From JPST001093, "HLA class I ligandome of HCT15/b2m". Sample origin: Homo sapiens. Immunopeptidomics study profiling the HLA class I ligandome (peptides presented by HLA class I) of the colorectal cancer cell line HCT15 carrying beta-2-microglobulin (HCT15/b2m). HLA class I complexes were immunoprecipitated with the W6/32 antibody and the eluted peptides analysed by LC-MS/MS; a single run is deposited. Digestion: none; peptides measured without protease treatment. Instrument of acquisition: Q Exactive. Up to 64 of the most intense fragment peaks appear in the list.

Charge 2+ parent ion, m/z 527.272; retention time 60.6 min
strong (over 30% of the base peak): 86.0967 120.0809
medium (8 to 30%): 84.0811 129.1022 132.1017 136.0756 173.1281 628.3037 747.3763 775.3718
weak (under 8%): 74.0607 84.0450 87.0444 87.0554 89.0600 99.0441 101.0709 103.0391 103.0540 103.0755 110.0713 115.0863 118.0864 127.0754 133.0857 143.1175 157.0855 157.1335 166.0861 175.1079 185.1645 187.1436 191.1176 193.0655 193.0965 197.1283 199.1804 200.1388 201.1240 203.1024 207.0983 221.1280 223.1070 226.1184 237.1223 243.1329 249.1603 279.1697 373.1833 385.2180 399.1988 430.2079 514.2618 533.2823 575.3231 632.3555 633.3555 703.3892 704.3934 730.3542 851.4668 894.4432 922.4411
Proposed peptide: RLDEGGFFL (prob. 99%)
PTMs: none | Matched intensity: 60% | Backbone bonds with an ion: 5 of 8 | Protein: Tyrosine-protein kinase FRK (FRK, P42685) | Location: 169-177
Fragment matches: 84.0450 (imm E-H2O); 86.0967 (imm L/I); 120.0809 (imm F); 132.1017 (y1); 279.1697 (y2); 385.2180 (b3); 514.2618 (b4); 628.3037 (b6); 747.3763 (a7); 775.3718 (b7); 894.4432 (a8); 922.4411 (b8)